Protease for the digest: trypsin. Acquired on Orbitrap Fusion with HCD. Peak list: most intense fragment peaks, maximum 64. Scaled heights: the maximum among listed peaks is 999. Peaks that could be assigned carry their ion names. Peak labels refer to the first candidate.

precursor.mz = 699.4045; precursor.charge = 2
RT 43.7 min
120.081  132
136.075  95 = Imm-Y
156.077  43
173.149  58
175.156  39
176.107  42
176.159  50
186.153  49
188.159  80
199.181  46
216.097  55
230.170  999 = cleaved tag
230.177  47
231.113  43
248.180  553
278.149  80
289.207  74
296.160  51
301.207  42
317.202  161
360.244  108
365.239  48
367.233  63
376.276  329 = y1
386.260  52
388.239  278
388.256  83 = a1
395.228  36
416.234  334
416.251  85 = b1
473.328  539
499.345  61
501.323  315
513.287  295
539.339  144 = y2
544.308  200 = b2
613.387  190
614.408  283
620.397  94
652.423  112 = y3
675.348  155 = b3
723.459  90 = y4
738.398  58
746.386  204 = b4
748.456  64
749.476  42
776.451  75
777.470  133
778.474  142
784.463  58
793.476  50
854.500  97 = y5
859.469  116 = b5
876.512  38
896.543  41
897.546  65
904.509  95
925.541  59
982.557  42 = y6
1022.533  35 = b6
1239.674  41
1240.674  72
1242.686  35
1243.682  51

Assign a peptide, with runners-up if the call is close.
(+229.16)-WQMALYK(+229.16)
Reliability: confident

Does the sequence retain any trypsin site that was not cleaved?
No.

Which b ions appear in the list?
b1, b2, b3, b4, b5 and b6.

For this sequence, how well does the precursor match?
We calculate m/z 699.4044, so the error is +0.1 ppm.